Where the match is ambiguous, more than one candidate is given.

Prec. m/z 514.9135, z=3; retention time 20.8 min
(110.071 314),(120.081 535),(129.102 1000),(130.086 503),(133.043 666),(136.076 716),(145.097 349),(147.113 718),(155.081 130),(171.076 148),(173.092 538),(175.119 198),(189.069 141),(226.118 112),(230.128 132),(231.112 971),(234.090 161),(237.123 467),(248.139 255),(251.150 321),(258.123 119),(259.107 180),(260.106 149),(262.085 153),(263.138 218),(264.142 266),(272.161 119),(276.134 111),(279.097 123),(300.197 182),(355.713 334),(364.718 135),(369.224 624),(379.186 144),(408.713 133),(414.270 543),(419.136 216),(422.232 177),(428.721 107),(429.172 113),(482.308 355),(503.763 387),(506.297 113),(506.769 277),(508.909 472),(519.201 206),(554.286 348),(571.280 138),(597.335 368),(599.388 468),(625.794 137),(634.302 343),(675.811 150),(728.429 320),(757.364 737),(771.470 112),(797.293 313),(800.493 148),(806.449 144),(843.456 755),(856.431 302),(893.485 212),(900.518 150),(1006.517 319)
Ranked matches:
  QFC(+57.02)TYDEGKGPIK (prob. 0.99)
Elemental formula: C68H103N17O22S
Theoretical neutral mass: 1541.7184 Da
Precursor mass error: +0.2 ppm
Bond coverage: 8 of 12
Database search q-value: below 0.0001
Protein match: Peptidase S1 domain-containing protein (NEZAVI_LOCUS10967, A0A9P0HGG3)
Protein positions: 203-215
Organism: Nezara viridula
Residues whose order the peaks leave open: Q1-F2, G8-K9, G10-I12
Peak assignments: {"F immonium": 120.08, "y1-H2O": 129.10, "y1-NH3": 130.09, "C(cam) immonium": 133.04, "Y immonium": 136.08, "y1": 147.11, "int GP": 155.08, "int C(+57.02)T-CO": 234.09, "a2": 248.14, "b2-H2O": 258.12, "b2-NH3": 259.11, "int C(+57.02)T": 262.09, "b2": 276.13, "int YD": 279.10, "y6++": 300.20, "y7-H2O++": 355.71, "y7++": 364.72, "y4": 414.27, "b3-NH3": 419.14, "y8++": 422.23, "y9++": 503.76, "prec-H2O+++": 508.91, "b4-H2O": 519.20, "y10++": 554.29, "y6": 599.39, "y11-NH3++": 625.79, "y11++": 634.30, "y7": 728.43, "b6-H2O": 797.29, "y8": 843.46, "y9": 1006.52}
Likely also present: TAVC(+57.02)DIPPR/2 at m/z 514.76, with b2 173.09, y1 175.12, b3 272.16, y3 369.22, y4 482.31, y5 597.34, y6 757.36, y7 856.43

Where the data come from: The sample was prepared from Nezara viridula. Experimental condition: material: salivary glands; sex and stage: mature female; extract: soluble protein extract, trypsin digest. Protein cleavage by trypsin. Acquired on Q Exactive Plus.